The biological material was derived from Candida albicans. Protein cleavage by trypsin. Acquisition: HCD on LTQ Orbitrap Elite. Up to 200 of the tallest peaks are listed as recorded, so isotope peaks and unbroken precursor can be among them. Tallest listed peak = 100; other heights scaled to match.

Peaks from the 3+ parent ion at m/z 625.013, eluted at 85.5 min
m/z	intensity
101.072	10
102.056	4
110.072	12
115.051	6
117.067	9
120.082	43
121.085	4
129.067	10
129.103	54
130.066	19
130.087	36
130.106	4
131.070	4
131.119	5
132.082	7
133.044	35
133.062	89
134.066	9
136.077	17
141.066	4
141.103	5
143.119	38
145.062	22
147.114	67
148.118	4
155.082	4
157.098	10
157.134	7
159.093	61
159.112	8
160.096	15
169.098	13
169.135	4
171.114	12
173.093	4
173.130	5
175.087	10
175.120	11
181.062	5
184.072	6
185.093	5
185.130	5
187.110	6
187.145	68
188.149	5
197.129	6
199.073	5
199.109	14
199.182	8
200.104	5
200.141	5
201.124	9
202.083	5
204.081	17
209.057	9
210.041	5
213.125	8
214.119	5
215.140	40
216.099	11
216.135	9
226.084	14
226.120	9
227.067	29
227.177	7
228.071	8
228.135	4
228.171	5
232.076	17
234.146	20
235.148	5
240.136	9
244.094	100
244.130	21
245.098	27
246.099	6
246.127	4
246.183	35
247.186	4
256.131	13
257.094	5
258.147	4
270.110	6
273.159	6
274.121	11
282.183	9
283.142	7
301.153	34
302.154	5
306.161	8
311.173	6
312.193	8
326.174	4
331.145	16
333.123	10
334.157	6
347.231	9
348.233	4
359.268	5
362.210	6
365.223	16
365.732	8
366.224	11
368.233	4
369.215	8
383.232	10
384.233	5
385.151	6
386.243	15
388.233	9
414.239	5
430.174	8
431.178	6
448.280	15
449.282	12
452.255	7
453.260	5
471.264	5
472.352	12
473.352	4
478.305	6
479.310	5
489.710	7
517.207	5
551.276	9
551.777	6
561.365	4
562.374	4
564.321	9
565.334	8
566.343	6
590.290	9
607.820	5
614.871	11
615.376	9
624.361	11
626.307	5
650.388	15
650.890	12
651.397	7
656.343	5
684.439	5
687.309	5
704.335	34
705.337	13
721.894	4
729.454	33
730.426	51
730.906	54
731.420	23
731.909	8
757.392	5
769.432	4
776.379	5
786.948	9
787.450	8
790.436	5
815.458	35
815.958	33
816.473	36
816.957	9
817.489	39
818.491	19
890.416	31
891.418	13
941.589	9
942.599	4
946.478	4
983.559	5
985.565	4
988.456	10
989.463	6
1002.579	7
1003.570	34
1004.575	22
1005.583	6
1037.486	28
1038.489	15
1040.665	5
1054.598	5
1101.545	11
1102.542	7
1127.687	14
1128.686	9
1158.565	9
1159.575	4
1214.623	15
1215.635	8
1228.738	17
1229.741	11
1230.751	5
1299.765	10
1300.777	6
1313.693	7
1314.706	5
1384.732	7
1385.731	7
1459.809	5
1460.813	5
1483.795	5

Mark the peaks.
y1	147.114
y1-18	129.103
y1-17	130.087
y15^2	815.458
Imm-C(cam)	133.044
y2	246.183
b4	301.153
y15^2 isotope	815.958
b2	145.062
b3	244.130
y11	1228.738
y12^2	650.388
a5	386.243
y10	1127.687
y4	472.352
y12^2 isotope	650.890
y11 isotope	1229.741
y11^2	614.871
y12	1299.765
a3	216.135
y10 isotope	1128.686
y14^2	786.948
y8	941.589
b3-18	226.120
a2	117.067
y11^2 isotope	615.376
y14^2 isotope	787.450
b4-18	283.142
y12^2 2nd isotope	651.397
a4	273.159
y12 isotope	1300.777
y3	359.268
b5	414.239
y13	1459.809
y6	684.439
y2-18	228.171
y13 isotope	1460.813
b4 isotope	302.154
y11 2nd isotope	1230.751
y2 isotope	247.186
y1 isotope	148.118
y4 isotope	473.352
y13-17^2	721.894
y8 isotope	942.599
y1-18 isotope	130.106

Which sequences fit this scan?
{"SGVGIC(+57.02)ATSVTRPDLLVK": "secure, 99%"}

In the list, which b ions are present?
b2, b3, b4 and b5.